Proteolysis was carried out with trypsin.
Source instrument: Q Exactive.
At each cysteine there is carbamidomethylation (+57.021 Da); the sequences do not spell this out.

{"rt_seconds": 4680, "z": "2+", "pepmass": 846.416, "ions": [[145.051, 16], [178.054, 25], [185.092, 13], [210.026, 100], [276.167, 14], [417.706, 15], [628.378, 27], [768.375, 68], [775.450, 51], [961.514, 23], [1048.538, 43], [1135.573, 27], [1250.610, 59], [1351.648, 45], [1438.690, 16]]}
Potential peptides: {"VGPSTDSSADFGPVVTR": 0.99}
Modifications: none; Elemental formula: C72H114N20O27; Calculated mass: 1690.8162 Da; Share of listed intensity explained: 71%; Bond coverage: 10 of 16; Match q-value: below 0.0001; Precursor neutral mass: 1690.817 Da
Fragment assignments: 185.092 (internal PS); 276.167 (y2); 628.378 (y6); 768.375 (y15(2+)); 775.450 (y7); 961.514 (y9); 1048.538 (y10); 1135.573 (y11); 1250.610 (y12); 1351.648 (y13); 1438.690 (y14)